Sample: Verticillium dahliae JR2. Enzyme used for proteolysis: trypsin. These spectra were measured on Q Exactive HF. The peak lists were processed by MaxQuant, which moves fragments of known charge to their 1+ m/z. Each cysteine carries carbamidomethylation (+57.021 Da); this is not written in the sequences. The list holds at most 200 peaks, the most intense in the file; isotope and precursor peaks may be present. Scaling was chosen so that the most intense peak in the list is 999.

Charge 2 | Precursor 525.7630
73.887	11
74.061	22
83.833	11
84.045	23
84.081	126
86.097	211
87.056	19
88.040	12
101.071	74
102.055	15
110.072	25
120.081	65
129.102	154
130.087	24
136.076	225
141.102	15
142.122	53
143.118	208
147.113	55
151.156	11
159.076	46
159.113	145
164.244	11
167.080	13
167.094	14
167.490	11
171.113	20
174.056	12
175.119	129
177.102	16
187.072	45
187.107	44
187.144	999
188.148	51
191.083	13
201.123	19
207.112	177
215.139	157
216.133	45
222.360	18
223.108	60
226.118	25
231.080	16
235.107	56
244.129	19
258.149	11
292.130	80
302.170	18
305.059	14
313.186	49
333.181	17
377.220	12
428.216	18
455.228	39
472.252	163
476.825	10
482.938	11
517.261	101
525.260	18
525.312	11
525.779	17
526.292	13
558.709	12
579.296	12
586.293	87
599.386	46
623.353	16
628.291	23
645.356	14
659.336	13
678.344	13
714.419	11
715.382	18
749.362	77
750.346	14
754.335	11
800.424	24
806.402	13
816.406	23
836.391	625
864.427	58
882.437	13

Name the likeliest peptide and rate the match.
TISYNPAER
Confidence: confident, 99%

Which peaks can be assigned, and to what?
- 175.119: y1 +R
- 472.252: y4 +PAE
- 586.293: y5 +N
- 749.362: y6 +Y
- 836.391: y7 +S
- 215.139: b2 +TI
- 302.170: b3 +S
- 455.228: y4-NH3
- 74.061: a1
- 187.144: a2
- 201.123: internal IS
- 84.045: immonium E-H2O
- 86.097: immonium L/I
- 87.056: immonium N
- 102.055: immonium E
- 136.076: immonium Y
- 188.148: a2 isotope

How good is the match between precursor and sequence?
The calculated value is m/z 525.7644, and the resulting error is -2.6 ppm.

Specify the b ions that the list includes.
b2 and b3.

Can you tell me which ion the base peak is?
That's a2 at m/z 187.144, in other words the first 2 residues (TI), charge 1+, minus CO.